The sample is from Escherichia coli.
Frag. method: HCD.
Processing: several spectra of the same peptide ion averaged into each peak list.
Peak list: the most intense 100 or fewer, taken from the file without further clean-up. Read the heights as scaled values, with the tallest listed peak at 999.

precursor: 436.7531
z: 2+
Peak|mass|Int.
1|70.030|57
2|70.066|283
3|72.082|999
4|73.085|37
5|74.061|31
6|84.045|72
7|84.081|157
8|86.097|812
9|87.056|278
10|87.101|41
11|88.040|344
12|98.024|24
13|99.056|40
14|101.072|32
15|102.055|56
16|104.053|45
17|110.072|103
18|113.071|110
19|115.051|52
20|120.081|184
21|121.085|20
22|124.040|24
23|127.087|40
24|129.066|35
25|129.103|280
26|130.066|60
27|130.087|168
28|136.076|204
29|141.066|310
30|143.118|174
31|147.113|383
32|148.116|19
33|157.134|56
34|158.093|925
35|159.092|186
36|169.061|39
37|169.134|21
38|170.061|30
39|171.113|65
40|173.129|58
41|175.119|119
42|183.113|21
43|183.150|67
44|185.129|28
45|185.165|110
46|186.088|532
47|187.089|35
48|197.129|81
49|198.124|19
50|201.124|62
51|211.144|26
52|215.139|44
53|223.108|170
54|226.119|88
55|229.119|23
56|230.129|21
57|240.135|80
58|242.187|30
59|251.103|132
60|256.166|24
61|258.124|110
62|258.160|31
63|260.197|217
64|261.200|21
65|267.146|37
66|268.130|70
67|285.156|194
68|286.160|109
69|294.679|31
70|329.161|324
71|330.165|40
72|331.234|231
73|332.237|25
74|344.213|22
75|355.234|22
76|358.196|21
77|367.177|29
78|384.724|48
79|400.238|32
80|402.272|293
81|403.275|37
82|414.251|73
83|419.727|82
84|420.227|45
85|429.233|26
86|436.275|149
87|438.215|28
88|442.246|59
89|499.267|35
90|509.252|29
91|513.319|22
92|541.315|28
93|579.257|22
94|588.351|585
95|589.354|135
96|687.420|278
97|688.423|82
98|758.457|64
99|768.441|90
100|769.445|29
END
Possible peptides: {"NAVWAAIK": 0.99}
Modifications: none | Formula: C41H65N11O10 | Monoisotopic mass: 871.4916 Da | Explained intensity: 67% | Protein match: HTH-type transcriptional repressor PurR (purR, P0ACP7) | Location: 34-41 | Taxon: Escherichia coli
Fragment assignments: Imm-V 72.082; a(2) 158.093; Imm-L/I 86.097; y(5) 588.351; b(2) 186.088; y(1) 147.113; internal WAA 329.161; y(4) 402.272; y(1)-H2O 129.103; a(1) 87.056; y(6) 687.420; y(3) 331.234; y(2) 260.197; b(3) 285.156; Imm-W 159.092; internal AV-CO 143.118; y(1)-NH3 130.087; Imm-K-NH3 84.081; y(5) isotope 589.354; internal WA 258.124; internal VW 286.160; y(6) isotope 688.423; b(3)-NH3 268.130; internal AV 171.113; y(7) 758.457; internal WAAI 442.246; internal AI-CO 157.134; Imm-L/I isotope 87.101; internal WAA isotope 330.165; b(2)-NH3 169.061; Imm-V isotope 73.085; b(3)-H2O 267.146; y(4) isotope 403.275; b(2) isotope 187.089; internal VW-CO 258.160; y(5)++ 294.679; y(2)-H2O 242.187; internal AI 185.129; y(3) isotope 332.237; internal AAI 256.166; y(6)++ 344.213; y(2) isotope 261.200; internal WA-CO 230.129; y(1) isotope 148.116